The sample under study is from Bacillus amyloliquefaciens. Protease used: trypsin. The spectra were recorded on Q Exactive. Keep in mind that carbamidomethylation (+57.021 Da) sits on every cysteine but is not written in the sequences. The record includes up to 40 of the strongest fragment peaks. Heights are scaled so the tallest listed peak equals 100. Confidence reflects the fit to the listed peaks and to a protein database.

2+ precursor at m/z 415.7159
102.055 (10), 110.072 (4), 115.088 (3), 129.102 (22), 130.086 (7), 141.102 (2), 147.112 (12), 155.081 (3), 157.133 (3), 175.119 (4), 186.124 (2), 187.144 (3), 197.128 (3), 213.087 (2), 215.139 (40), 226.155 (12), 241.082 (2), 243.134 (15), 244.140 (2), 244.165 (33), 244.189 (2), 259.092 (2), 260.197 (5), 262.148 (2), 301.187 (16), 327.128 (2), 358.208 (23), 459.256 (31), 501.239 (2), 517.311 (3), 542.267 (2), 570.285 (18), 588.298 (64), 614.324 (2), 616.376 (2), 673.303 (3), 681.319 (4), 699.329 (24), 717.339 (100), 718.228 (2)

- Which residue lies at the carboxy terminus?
  Lysine, symbol K.

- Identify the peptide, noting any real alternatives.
  IEETGGPK (prob. 0.99)

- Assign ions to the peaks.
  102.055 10 imm(E)
110.072 4 n/a
115.088 3 n/a
129.102 22 y1-H2O
130.086 7 y1-NH3
141.102 2 n/a
147.112 12 y1
155.081 3 int GP
157.133 3 n/a
175.119 4 n/a
186.124 2 n/a
187.144 3 n/a
197.128 3 n/a
213.087 2 n/a
215.139 40 a2
226.155 12 y2-H2O
241.082 2 int EE-H2O
243.134 15 b2
244.140 2 n/a
244.165 33 y2
244.189 2 n/a
259.092 2 int EE
260.197 5 n/a
262.148 2 n/a
301.187 16 y3
327.128 2 n/a
358.208 23 y4
459.256 31 y5
501.239 2 n/a
517.311 3 n/a
542.267 2 n/a
570.285 18 y6-H2O
588.298 64 y6
614.324 2 n/a
616.376 2 n/a
673.303 3 n/a
681.319 4 n/a
699.329 24 y7-H2O
717.339 100 y7
718.228 2 n/a

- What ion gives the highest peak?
  The ion y7 accounts for m/z 717.339: the last 7 residues (EETGGPK), charge 1+.